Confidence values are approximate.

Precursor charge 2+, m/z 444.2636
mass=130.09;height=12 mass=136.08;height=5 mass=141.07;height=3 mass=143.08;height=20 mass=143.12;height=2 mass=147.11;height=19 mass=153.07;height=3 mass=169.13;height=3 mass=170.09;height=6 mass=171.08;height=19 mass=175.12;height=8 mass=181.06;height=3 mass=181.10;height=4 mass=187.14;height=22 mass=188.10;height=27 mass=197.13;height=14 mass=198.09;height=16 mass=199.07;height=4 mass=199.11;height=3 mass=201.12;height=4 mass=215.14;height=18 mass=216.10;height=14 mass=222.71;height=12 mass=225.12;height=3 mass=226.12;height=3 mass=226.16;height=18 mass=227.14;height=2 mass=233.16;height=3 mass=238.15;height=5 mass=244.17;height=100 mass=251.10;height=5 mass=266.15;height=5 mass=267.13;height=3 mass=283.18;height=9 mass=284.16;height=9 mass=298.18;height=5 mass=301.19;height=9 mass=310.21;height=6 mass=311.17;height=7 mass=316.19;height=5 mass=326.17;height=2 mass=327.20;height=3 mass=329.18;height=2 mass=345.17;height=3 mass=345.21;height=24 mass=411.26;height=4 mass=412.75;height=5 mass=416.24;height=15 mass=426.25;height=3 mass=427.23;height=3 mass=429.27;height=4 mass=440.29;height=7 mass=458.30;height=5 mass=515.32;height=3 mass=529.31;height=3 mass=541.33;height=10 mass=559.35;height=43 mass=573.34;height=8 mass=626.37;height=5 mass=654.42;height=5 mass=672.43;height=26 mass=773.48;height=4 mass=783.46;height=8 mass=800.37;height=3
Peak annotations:
* 147.11 = y1
* 244.17 = y2
* 345.21 = y3
* 458.30 = y4
* 559.35 = y5
* 672.43 = y6
* 773.48 = y7
* 216.10 = b2
* 329.18 = b3
* 130.09 = y1-NH3
* 226.16 = y2-H2O
* 227.14 = y2-NH3
* 327.20 = y3-H2O
* 440.29 = y4-H2O
* 541.33 = y5-H2O
* 654.42 = y6-H2O
* 198.09 = b2-H2O
* 199.07 = b2-NH3
* 311.17 = b3-H2O
* 188.10 = a2
* 301.19 = a3
* 181.10 = internal TP-H2O
* 187.14 = internal TI-CO
* 197.13 = internal TI-H2O
* 199.11 = internal TP
* 215.14 = internal TI
* 298.18 = internal TIT-H2O
* 316.19 = internal TIT
* 429.27 = internal TITL
Sequence: NTITLTPK, probability 99%
Mods: none; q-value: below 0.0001; Source protein: ATP-dependent 6-phosphofructokinase (PFK, A0A151T2V3); Residues whose order the peaks leave open: none

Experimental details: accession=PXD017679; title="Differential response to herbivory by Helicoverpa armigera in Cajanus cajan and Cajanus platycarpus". Biological source: Cajanus cajan. Recorded for this sample: material: leaf. Proteins were proteolysed with trypsin. Instrument | Q Exactive HF.